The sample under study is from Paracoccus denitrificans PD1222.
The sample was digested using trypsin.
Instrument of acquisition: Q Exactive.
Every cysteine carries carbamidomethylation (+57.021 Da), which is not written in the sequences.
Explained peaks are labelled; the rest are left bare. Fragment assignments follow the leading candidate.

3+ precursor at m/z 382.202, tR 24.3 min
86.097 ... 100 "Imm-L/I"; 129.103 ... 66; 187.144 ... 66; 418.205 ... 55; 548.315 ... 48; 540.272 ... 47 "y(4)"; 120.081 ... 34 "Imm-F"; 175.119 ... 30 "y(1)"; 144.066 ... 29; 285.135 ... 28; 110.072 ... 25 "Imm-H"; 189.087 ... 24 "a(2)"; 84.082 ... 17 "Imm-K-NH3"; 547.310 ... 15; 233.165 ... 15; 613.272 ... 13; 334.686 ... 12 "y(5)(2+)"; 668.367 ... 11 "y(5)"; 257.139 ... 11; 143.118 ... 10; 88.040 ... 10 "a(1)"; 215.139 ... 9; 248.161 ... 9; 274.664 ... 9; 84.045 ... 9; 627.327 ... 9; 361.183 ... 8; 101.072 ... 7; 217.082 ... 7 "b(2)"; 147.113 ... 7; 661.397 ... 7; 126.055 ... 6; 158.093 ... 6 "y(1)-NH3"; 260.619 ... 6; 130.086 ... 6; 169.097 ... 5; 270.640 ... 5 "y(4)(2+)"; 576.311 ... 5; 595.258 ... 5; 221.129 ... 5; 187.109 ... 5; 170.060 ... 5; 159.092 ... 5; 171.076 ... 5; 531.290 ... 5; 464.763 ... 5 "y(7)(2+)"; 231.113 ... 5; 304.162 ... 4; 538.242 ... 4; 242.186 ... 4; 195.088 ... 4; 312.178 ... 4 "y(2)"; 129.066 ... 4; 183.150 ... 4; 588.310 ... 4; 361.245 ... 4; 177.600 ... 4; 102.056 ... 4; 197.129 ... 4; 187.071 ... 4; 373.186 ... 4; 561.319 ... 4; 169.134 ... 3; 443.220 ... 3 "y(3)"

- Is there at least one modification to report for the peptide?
  No modification to report.

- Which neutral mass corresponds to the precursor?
  Subtract 1.00728 from the m/z and multiply the result by 3: 1143.584 Da.

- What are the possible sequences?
  DTFIKPMHR
Conf.: high

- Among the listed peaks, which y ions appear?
  y1, y2, y3, y4, y5 and y7.

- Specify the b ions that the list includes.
  b2.

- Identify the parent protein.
  Phosphatidylserine decarboxylase proenzyme (psd, A1BB59), residues 5 to 13.

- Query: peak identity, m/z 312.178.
  m/z 312.178 is labelled y(2), which refers to the last 2 residues (HR), charge 1+.